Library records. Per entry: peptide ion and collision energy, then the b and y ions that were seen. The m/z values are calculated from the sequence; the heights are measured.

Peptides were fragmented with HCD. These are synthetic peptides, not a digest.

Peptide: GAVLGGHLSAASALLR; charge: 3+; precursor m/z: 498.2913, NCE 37
(129.066, 8) = b2+
(175.119, 13) = y1+
(228.134, 27) = b3+
(288.203, 5) = y2+
(341.218, 2) = b4+
(401.287, 7) = y3+
(451.277, 1) = y9++
(472.324, 9) = y4+
(519.806, 11) = y10++
(548.317, 4) = y11++
(559.356, 18) = y5+
(576.828, 14) = y12++
(592.320, 1) = b7+
(630.393, 20) = y6+
(633.370, 19) = y13++
(682.904, 3) = y14++
(701.430, 25) = y7+
(705.404, 1) = b8+
(788.462, 100) = y8+
(792.436, 1) = b9+
(863.473, 1) = b10+
(901.547, 54) = y9+
(1038.605, 1) = y10+
(1095.627, 1) = y11+
(1152.648, 3) = y12+

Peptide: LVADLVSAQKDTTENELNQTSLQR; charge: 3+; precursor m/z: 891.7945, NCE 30
(175.119, 33) = y1+
(213.160, 85) = b2+
(284.197, 14) = b3+
(303.178, 29) = y2+
(399.224, 71) = b4+
(416.262, 16) = y3+
(480.267, 10) = y8++
(503.294, 49) = y4+
(512.308, 43) = b5+
(513.303, 12) = b10++
(604.341, 61) = y5+
(611.376, 24) = b6+
(698.408, 8) = b7+
(732.400, 38) = y6+
(793.407, 10) = b15++
(846.443, 100) = y7+
(857.928, 19) = b16++
(952.969, 10) = y16++
(959.527, 54) = y8+
(988.488, 19) = y17++
(1032.004, 54) = y18++
(1081.538, 32) = y19++
(1088.569, 15) = y9+
(1138.080, 13) = y20++
(1195.593, 20) = y21++
(1202.612, 23) = y10+
(1231.112, 48) = y22++
(1241.674, 11) = b12+
(1331.655, 12) = y11+

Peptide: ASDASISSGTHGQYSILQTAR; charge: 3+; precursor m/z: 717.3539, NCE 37
(159.076, 41) = b2+
(175.119, 31) = y1+
(246.156, 7) = y2+
(274.103, 79) = b3+
(345.140, 11) = b4+
(347.204, 15) = y3+
(432.173, 6) = b5+
(475.262, 21) = y4+
(476.267, 7) = y8++
(588.346, 32) = y5+
(637.336, 42) = y11++
(687.860, 4) = y12++
(701.430, 12) = y6+
(716.371, 12) = y13++
(759.887, 15) = y14++
(788.462, 36) = y7+
(803.403, 41) = y15++
(859.945, 11) = y16++
(903.461, 12) = y17++
(938.979, 7) = y18++
(951.526, 42) = y8+
(1079.584, 27) = y9+
(1136.606, 100) = y10+
(1273.665, 21) = y11+
(1431.734, 8) = y13+
(1605.798, 6) = y15+

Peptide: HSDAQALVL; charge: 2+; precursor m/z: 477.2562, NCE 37
(132.102, 14) = y1+
(225.098, 12) = b2+
(231.170, 13) = y2+
(270.114, 12) = b5++
(305.633, 5) = b6++
(340.125, 10) = b3+
(411.162, 20) = b4+
(539.221, 59) = b5+
(610.258, 100) = b6+
(723.342, 17) = b7+

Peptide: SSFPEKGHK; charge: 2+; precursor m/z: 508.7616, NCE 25
(147.113, 36) = y1+
(175.071, 11) = b2+
(322.140, 5) = b3+
(341.193, 5) = y3+
(348.195, 31) = y6++
(421.730, 51) = y7++
(435.709, 3) = b8++
(465.246, 12) = y8++
(469.288, 6) = y4+
(548.235, 2) = b5+
(598.331, 4) = y5+
(695.383, 100) = y6+
(842.452, 11) = y7+
(870.410, 15) = b8+

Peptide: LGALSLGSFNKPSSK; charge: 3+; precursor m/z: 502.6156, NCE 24
(147.113, 1) = y1+
(171.113, 14) = b2+
(234.145, 1) = y2+
(242.150, 11) = b3+
(321.177, 1) = y3+
(330.687, 1) = y6++
(355.234, 2) = b4+
(404.222, 1) = y7++
(418.230, 4) = y4+
(442.266, 1) = b5+
(447.738, 1) = y8++
(476.248, 8) = y9++
(532.790, 8) = y10++
(546.325, 1) = y5+
(555.350, 1) = b6+
(576.306, 43) = y11++
(612.372, 1) = b7+
(632.848, 27) = y12++
(660.367, 2) = y6+
(668.367, 40) = y13++
(696.878, 100) = y14++
(699.404, 1) = b8+
(807.436, 1) = y7+
(894.468, 1) = y8+
(951.489, 5) = y9+
(1064.573, 1) = y10+
(1151.605, 1) = y11+
(1264.690, 1) = y12+

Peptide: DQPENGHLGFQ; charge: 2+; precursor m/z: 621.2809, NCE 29
(147.076, 19) = y1+
(244.093, 42) = b2+
(294.145, 4) = y2+
(341.146, 2) = b3+
(351.166, 3) = y3+
(464.250, 4) = y4+
(499.738, 100) = y9++
(601.309, 3) = y5+
(658.331, 5) = y6+
(772.374, 11) = y7+
(778.311, 1) = b7+
(891.396, 1) = b8+
(901.416, 6) = y8+
(948.417, 1) = b9+
(998.469, 82) = y9+
(1095.485, 2) = b10+

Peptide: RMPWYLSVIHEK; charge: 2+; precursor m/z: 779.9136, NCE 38
(147.113, 31) = y1+
(276.155, 19) = y2+
(288.149, 8) = b2+
(413.214, 50) = y3+
(424.218, 12) = b6++
(526.298, 13) = y4+
(571.281, 16) = b4+
(642.340, 12) = b10++
(734.344, 26) = b5+
(847.428, 16) = b6+
(934.460, 44) = b7+
(1033.529, 87) = b8+
(1146.613, 100) = b9+
(1283.672, 8) = b10+

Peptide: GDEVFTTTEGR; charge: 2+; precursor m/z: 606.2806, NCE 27
(173.056, 27) = b2+
(175.119, 2) = y1+
(232.140, 7) = y2+
(282.143, 1) = y5++
(302.098, 71) = b3+
(332.667, 1) = y6++
(361.183, 5) = y3+
(401.167, 23) = b4+
(406.201, 2) = y7++
(455.735, 1) = y8++
(462.231, 12) = y4+
(548.235, 5) = b5+
(563.278, 24) = y5+
(649.283, 2) = b6+
(664.326, 58) = y6+
(750.330, 1) = b7+
(811.394, 100) = y7+
(851.378, 1) = b8+
(910.463, 13) = y8+
(1039.505, 2) = y9+